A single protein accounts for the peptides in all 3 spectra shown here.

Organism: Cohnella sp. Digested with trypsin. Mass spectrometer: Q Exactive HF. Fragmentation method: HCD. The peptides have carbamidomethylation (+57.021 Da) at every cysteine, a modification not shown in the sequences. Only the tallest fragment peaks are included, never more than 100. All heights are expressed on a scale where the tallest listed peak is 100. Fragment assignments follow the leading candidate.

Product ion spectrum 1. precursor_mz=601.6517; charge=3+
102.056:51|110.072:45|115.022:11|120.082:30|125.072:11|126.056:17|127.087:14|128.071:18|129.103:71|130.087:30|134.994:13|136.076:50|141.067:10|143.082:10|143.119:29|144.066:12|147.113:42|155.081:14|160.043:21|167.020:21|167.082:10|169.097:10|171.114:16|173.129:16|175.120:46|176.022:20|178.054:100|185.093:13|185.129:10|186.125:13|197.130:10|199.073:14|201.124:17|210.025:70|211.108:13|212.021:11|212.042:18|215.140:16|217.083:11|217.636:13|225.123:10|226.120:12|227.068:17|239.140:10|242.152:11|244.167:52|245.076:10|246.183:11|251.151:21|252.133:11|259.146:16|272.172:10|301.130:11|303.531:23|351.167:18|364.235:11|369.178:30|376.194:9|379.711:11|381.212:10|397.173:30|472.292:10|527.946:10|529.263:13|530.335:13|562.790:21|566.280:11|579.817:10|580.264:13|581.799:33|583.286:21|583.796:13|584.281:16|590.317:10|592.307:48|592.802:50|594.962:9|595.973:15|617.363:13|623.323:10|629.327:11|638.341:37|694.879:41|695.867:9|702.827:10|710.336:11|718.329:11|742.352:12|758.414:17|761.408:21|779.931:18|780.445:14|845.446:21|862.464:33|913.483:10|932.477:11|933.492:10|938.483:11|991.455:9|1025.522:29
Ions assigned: 102.056 a1, 110.072 immonium H, 129.103 y1-H2O, 130.087 y1-NH3, 136.076 immonium Y, 147.113 y1, 217.083 a2, 227.068 b2-H2O, 244.167 y2, 245.076 b2, 364.235 internal ILH, 381.212 y8^2, 397.173 b4-H2O, 530.335 y5, 581.799 y11^2, 595.973 parent-NH3^3, 617.363 y6, 629.327 y12-H2O^2, 638.341 y12^2, 694.879 y13^2, 761.408 y8, 779.931 y15^2, 845.446 y9-NH3, 862.464 y9, 1025.522 y10
What it could be:
1. EDGLILHYTSGSTGKPK, confident, 99%

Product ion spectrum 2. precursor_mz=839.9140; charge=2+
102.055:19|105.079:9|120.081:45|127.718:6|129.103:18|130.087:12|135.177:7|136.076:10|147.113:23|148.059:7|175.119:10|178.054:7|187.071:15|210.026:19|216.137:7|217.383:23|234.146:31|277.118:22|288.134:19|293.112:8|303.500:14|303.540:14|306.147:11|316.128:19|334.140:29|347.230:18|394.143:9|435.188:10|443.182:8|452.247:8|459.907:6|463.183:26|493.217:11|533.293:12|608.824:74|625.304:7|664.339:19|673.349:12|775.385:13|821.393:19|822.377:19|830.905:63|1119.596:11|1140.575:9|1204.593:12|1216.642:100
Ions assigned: 102.055 a1, 120.081 immonium F, 129.103 y1-H2O, 130.087 y1-NH3, 147.113 y1, 187.071 b2, 216.137 y2-H2O, 234.146 y2, 277.118 internal FE, 306.147 a3, 316.128 b3-H2O, 334.140 b3, 347.230 y3, 435.188 a4, 463.183 b4, 533.293 y5, 608.824 y11^2, 664.339 y12-H2O^2, 673.349 y12^2, 775.385 y14^2, 830.905 parent-H2O^2, 1119.596 y10, 1216.642 y11
What it could be:
1. EGFEPSEELKADISK, confident, 99%

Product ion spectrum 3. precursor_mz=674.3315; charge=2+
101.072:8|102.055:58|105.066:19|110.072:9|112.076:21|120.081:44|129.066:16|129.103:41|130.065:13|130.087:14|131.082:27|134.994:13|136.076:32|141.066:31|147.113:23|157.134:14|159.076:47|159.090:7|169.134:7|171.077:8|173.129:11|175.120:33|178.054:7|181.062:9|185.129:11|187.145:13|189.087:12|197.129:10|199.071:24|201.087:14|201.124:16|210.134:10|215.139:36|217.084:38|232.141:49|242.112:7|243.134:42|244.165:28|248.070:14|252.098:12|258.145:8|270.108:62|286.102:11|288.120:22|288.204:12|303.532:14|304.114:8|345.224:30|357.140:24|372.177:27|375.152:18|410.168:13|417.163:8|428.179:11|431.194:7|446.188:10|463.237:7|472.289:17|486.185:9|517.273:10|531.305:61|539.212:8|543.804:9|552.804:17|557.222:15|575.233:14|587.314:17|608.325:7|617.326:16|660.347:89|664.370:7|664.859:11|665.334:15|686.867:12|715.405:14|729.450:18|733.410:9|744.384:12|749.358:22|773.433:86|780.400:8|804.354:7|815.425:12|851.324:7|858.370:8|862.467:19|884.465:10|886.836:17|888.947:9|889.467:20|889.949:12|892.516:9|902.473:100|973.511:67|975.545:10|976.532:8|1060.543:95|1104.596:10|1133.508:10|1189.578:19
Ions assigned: 102.055 immonium E, 131.082 a2, 141.066 b2-H2O, 159.076 b2, 159.090 immonium W, 175.120 y1, 189.087 internal SE-CO, 199.071 internal SE-H2O, 201.087 internal AE, 215.139 internal EI-CO, 217.084 internal SE, 232.141 y2, 243.134 internal EI, 270.108 b3-H2O, 286.102 internal SES-H2O, 288.120 b3, 304.114 internal SES, 345.224 y3, 357.140 b4-H2O, 372.177 internal EIE, 375.152 b4, 417.163 internal ESAE, 428.179 b5-H2O, 446.188 b5, 531.305 y4, 557.222 b6-H2O, 575.233 b6, 660.347 y5, 665.334 parent-H2O^2, 773.433 y6, 884.465 y7-H2O, 902.473 y7, 973.511 y8, 1060.543 y9, 1189.578 y10
What it could be:
1. ASESAEIEWLGR, confident, 99%

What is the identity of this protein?
acetate--CoA ligase (acsA, A0ABT6TID4, Cohnella hashimotonis).

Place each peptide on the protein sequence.
ASESAEIEWLGR (196-207), EDGLILHYTSGSTGKPK (208-224), EGFEPSEELKADISK (509-523).

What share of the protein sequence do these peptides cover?
The covered part amounts to 44 of 574 residues (8%).